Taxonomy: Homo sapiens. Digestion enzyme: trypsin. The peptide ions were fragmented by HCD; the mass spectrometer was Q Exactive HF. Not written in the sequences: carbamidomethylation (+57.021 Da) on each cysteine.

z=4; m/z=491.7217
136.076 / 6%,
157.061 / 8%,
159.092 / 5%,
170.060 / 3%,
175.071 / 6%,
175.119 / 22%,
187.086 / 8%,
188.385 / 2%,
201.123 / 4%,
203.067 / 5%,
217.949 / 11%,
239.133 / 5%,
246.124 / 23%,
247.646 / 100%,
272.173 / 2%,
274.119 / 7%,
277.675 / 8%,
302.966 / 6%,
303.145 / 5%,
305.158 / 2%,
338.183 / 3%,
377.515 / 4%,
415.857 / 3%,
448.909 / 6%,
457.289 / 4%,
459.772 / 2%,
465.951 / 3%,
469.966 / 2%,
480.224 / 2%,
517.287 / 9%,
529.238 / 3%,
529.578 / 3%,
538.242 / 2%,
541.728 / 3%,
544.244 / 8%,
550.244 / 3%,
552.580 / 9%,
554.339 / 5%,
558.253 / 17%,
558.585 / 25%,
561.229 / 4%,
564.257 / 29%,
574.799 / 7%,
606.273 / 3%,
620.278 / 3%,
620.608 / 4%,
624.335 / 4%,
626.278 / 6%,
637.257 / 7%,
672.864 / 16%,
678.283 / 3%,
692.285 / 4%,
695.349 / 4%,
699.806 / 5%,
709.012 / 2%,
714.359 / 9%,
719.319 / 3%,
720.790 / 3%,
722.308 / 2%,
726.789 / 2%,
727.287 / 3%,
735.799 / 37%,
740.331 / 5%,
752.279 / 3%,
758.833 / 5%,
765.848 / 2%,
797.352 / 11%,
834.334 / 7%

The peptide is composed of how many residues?
It contains 15 residues.

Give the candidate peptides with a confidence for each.
SWSSRDDYSRDDYRR, 99%

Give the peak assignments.
247.646 -> y3++, 735.799 -> b12++, 564.257 -> y13+++, 246.124 -> a2, 175.119 -> y1, 157.061 -> int. SS-H2O, 274.119 -> b2, 834.334 -> b7, 175.071 -> int. SS, 626.278 -> y14+++, 136.076 -> imm. Y, 239.133 -> y3-NH3++, 159.092 -> imm. W, 377.515 -> y8+++, 415.857 -> y9+++, 727.287 -> b12-NH3++, 678.283 -> b11++, 719.319 -> b6, 726.789 -> b12-H2O++, 469.966 -> y14++++, 305.158 -> y4++